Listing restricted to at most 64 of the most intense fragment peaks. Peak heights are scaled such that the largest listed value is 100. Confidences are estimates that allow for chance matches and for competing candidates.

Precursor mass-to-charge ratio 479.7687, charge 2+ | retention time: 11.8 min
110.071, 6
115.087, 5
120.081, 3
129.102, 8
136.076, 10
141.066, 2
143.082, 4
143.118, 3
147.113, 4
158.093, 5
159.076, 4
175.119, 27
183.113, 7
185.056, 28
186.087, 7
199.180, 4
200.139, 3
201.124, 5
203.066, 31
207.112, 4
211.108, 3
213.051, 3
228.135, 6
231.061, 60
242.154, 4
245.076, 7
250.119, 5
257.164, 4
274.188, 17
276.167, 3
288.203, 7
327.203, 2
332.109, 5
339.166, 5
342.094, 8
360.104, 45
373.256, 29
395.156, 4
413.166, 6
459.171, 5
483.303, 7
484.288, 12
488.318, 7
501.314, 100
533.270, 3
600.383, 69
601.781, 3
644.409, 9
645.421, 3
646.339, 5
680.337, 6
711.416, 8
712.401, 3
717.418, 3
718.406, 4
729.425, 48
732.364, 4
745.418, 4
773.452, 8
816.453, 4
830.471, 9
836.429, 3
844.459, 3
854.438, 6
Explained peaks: 175.119 [y1 +R]; 276.167 [y2 +T]; 488.318 [y4 +VI]; 644.409 [y6 +GV]; 773.452 [y7 +E]; 830.471 [y8 +G]; 186.087 [b2 +[+57.0215]-AG]; 158.093 [a2]
ID: [+57.0215]-AGEGVVITR - 35%; another sequence or form - 65%
Precursor neutral mass: 957.523 Da

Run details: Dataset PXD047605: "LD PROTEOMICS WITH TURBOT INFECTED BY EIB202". The sample was prepared from Scophthalmus maximus. Experimental condition: material: liver lipid droplets; time: 48 hours post-injection; treatment: PBS injection (control). The digestion used trypsin. Acquisition details: instrument Q Exactive HF, fragmentation HCD.